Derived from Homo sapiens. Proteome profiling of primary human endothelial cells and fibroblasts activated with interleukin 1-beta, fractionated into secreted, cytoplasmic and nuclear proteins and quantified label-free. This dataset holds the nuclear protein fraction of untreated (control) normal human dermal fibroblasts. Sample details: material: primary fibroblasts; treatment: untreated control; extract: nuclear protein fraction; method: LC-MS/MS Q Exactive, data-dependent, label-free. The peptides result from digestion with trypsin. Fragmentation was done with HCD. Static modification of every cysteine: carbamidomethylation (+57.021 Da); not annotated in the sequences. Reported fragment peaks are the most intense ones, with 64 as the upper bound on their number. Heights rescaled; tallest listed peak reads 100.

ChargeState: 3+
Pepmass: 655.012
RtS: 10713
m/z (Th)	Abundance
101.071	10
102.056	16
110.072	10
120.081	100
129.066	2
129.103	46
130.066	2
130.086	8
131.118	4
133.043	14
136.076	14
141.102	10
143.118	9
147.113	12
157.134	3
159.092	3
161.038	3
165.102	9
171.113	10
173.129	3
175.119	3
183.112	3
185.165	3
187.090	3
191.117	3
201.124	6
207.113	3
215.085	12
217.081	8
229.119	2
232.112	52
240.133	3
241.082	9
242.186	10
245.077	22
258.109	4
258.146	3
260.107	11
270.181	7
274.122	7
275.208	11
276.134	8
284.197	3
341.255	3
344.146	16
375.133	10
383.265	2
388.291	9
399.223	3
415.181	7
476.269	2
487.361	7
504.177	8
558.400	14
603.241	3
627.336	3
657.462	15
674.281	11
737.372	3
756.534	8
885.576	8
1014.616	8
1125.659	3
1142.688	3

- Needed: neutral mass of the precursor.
  From (m/z − 1.00728) × 3 we get 1962.014 Da.

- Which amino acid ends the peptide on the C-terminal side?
  Residue: lysine (K).

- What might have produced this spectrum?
  CVDEVAFQEEVVAVLKK - 99%

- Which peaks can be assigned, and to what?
  - 120.081: imm. F
- 232.112: a2
- 129.103: y1-H2O
- 245.077: internal DE
- 344.146: internal VDE
- 102.056: imm. E
- 657.462: y6
- 558.400: y5
- 133.043: a1
- 147.113: y1
- 275.208: y2
- 260.107: b2
- 674.281: b6
- 101.071: imm. Q
- 375.133: b3
- 171.113: internal VA
- 242.186: internal LK
- 143.118: internal VA-CO
- 388.291: y3
- 504.177: b4
- 885.576: y8
- 1014.616: y9
- 130.086: y1-NH3
- 276.134: internal FQ
- 217.081: internal DE-CO
- 756.534: y7
- 270.181: internal VVA
- 487.361: y4
- 415.181: internal DEVA
- 201.124: internal EV-CO
- 258.109: internal QE
- 603.241: b5
- 399.223: internal EVVA
- 341.255: internal VLK
- 1142.688: y10
- 1125.659: y10-NH3
- 284.197: internal AVL
- 229.119: internal EV
- 383.265: internal VAVL

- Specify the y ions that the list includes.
  y1, y2, y3, y4, y5, y6, y7, y8, y9 and y10.

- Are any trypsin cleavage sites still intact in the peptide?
  Number missed: 1, directly after K16.

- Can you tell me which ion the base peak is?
  The peak at m/z 120.081 belongs to imm. F, i.e. the immonium ion of phenylalanine.